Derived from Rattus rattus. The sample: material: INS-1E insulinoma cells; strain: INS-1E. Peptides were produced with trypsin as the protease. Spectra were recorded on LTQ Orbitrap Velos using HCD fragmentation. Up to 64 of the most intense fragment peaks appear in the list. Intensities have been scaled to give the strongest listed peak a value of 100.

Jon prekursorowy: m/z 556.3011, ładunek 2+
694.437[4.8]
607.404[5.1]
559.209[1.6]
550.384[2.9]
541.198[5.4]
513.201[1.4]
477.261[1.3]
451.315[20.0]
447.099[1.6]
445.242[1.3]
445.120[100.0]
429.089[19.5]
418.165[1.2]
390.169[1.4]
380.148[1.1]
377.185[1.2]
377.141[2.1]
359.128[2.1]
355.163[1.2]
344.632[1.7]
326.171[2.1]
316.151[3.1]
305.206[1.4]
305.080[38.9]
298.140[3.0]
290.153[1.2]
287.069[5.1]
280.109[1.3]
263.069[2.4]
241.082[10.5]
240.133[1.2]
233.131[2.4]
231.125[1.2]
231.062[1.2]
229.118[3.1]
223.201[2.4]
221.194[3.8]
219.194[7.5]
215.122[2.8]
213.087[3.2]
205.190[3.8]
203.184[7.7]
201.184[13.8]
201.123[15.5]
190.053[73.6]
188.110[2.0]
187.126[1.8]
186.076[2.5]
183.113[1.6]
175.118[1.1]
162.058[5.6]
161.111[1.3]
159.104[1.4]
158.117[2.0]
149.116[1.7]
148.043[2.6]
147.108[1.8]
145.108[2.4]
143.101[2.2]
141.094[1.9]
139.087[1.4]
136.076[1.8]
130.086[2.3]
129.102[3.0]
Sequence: [Acetyl]-M[Oxidation]DLSGVK[iTRAQ8plex] (confidence 0.99)
Modified residues: acetylation on the N-terminus, oxidation on M1 and an iTRAQ 8-plex tag on K7
Chemical formula: C40[13C]7H82N11[15N]O16S
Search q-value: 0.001
Source protein: RNA-binding protein with serine-rich domain 1 (Rnps1, Q6AYK1)
Residues: 1-7
Neutral mass: 1110.588 Da
Order not fixed by the main ion series: none
Peak labels: a1 (162.058); b1 (190.053); b2-64 (241.082); b2-18 (287.069); internal-DLS-18 (298.140); b2 (305.080); intact tag (305.206); internal-DLS (316.151); a3 (390.169); b3 (418.165); y1 (451.315); y2 (550.384); y3 (607.404); y4 (694.437)